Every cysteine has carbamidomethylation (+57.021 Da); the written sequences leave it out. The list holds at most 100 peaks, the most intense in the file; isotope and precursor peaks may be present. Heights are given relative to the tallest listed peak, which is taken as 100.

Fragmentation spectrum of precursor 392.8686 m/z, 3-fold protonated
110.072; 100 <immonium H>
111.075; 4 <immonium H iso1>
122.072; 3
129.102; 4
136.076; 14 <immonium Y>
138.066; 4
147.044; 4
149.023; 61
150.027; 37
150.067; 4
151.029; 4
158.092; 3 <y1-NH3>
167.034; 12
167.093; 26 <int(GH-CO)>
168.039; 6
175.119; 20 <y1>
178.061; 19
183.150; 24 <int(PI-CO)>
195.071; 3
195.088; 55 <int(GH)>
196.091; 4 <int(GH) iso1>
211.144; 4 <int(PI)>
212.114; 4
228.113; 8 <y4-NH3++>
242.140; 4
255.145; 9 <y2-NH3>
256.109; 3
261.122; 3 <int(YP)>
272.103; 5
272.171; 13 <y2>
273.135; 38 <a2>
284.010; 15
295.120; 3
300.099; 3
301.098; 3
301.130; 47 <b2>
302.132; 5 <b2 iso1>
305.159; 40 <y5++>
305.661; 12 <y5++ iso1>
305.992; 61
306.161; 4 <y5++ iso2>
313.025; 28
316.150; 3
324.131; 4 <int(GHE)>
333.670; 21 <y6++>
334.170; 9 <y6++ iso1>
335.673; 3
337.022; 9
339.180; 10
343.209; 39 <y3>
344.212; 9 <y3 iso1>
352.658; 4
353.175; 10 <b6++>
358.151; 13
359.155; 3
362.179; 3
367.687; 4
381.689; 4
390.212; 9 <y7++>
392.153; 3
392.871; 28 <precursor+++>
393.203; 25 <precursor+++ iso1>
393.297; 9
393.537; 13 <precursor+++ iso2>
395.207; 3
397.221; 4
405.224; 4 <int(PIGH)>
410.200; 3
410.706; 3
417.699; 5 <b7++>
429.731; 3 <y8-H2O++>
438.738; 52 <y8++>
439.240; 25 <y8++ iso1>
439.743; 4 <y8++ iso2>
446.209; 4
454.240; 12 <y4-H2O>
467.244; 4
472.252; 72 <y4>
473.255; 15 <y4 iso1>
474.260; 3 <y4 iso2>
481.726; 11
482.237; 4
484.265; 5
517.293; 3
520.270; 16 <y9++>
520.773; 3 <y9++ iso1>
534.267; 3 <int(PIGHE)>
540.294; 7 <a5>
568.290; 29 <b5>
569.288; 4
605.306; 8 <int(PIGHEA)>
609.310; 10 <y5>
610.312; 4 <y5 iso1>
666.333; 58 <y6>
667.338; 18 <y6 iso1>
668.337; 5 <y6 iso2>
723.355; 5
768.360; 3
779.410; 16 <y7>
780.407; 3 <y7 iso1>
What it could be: {"HYPIGHEAPR": "99%"}
PTMs: none
Calculated monoisotopic mass: 1175.5836 Da
Error: +0.3 ppm
Intensity explained: 70%
Taxon: Homo sapiens

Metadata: The sample derives from Homo sapiens. The data were collected using HCD fragmentation.